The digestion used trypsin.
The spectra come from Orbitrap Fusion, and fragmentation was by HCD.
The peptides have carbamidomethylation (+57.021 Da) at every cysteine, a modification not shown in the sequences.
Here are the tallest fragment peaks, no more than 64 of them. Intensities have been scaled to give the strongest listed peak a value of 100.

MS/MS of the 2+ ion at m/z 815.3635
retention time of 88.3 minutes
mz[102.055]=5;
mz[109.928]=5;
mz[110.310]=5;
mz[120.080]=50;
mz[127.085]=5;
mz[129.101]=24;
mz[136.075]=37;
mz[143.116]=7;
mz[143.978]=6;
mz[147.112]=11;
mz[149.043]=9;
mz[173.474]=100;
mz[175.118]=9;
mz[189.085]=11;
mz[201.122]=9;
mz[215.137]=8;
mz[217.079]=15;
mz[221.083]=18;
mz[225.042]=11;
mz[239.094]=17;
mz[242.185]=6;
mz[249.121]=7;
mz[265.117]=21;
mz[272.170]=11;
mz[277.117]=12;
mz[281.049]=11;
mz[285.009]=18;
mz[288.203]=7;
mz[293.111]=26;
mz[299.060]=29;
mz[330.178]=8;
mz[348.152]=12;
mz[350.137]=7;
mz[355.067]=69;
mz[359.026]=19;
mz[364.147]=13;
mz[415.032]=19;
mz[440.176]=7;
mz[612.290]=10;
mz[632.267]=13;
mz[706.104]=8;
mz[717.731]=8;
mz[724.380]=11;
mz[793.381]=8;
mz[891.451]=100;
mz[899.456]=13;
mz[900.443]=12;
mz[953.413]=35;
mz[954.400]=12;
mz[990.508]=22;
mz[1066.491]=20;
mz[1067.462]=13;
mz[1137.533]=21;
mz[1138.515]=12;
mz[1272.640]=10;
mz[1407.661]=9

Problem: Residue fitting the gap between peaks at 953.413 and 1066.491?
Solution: They sit 113.078 apart, and that matches leucine or isoleucine (L/I) (residue mass 113.084).

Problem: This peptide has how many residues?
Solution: Residue count: 13.

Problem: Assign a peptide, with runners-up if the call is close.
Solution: SEFEALCEDLFNR
How sure: secure

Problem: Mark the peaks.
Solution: {"y1": 175.12, "y6": 793.38, "y7": 953.41, "y8": 1066.49, "y9": 1137.53, "b2": 217.08, "b3": 364.15, "a2": 189.09, "E immonium": 102.06, "F immonium": 120.08}

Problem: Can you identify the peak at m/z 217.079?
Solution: The peak at m/z 217.079 is assigned to b2, which represents the first 2 residues (SE), charge 1+.

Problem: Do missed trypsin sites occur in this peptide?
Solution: None were missed.